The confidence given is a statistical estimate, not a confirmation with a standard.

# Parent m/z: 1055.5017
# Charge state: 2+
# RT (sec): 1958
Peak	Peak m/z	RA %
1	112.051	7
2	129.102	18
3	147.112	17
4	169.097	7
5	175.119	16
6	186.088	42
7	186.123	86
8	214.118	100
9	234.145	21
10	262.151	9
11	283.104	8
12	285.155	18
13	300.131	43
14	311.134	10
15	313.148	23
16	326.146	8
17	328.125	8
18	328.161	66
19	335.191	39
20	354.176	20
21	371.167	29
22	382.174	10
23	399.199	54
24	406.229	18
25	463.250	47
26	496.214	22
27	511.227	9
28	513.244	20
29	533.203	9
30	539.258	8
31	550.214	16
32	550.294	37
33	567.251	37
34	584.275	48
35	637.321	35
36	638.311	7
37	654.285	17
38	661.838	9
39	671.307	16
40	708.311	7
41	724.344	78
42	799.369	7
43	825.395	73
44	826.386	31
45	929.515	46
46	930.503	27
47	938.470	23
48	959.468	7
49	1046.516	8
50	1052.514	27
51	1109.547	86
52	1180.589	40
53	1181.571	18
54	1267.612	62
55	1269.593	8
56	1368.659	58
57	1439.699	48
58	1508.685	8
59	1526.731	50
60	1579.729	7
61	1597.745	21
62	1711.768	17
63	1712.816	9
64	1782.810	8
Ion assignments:
129.102,y1-H2O
147.112,y1
186.088,int NA
186.123,a2
214.118,b2
234.145,y2
285.155,int VNA
300.131,int NAN
311.134,b3-NH3
328.161,b3
335.191,y3
371.167,int NANA
382.174,b4-NH3
399.199,b4
406.229,y4
463.250,y5
496.214,b5-NH3
513.244,b5
567.251,b6-NH3
584.275,b6
637.321,y7
654.285,b7-NH3
671.307,b7
724.344,y8
825.395,y9
938.470,y10
1052.514,y11
1109.547,y12
1180.589,y13
1267.612,y14
1368.659,y15
1439.699,y16
1526.731,y17
1579.729,y18-H2O
1597.745,y18
Proposed peptide: NVNANASATSAGNLTSSSGATSK 99%
Modifications: none | Formula: C82H140N28O37 | Calculated mass: 2108.9934 Da | Precursor error: -2.2 ppm | Backbone bonds with an ion: 20 of 22 | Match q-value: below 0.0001 | Neutral mass: 2108.989 Da | Residues whose order the peaks leave open: N1-V2

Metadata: Taxonomy: Drosophila melanogaster. The protease here was trypsin. These are HCD spectra acquired on Q Exactive.